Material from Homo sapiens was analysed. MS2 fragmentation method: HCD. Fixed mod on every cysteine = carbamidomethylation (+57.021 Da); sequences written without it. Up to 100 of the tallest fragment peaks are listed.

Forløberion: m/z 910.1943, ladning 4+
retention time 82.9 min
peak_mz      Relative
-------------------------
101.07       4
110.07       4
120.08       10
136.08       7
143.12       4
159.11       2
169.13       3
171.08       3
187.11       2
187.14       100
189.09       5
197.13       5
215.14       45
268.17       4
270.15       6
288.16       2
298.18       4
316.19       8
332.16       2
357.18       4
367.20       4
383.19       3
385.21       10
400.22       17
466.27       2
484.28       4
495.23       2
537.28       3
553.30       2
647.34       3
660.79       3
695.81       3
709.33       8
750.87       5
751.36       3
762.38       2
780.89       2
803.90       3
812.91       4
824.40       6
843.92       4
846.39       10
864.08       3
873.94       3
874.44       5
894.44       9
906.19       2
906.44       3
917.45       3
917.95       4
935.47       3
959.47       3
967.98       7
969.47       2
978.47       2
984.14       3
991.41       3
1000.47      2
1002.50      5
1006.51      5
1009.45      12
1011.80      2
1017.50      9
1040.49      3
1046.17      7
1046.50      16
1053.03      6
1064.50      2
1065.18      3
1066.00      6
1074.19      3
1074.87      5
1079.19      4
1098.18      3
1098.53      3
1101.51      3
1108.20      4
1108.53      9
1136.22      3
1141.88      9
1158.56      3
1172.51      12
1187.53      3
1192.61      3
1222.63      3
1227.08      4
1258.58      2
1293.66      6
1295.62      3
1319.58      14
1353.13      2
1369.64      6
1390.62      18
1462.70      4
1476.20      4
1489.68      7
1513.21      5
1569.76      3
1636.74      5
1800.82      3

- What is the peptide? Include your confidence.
  1. TLTSVSVFVDHHLAPSFYFVAFYYHGDHPVAN | very strong, 99%

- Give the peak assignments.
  {"y4": 400.22, "y5": 537.28, "y7": 709.33, "y8": 846.39, "y9": 1009.45, "y10": 1172.51, "y11": 1319.58, "y12": 1390.62, "y12(2+)": 695.81, "y13": 1489.68, "y14": 1636.74, "y18(2+)": 1066.00, "y19(2+)": 1101.51, "y25(3+)": 984.14, "y27(3+)": 1046.17, "y28(3+)": 1079.19, "y29(3+)": 1108.20, "y30(3+)": 1141.88, "b2": 215.14, "b3": 316.19, "y4-17": 383.19, "b2-18": 197.13, "b3-18": 298.18, "b4-18": 385.21, "b5-18": 484.28, "a2": 187.14, "TS-18 internal": 171.08, "TS internal": 189.09, "PVA internal": 268.17, "TSV-18 internal": 270.15, "TSV internal": 288.16, "PSF internal": 332.16, "PSFY internal": 495.23, "H immonium": 110.07, "F immonium": 120.08, "Y immonium": 136.08, "y27(3+) iso1": 1046.50, "y29(3+) iso1": 1108.53}

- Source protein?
  Complement C4-A (C4A, P0C0L4), residues 525 to 556 (not unique: other genes encoding it, 1).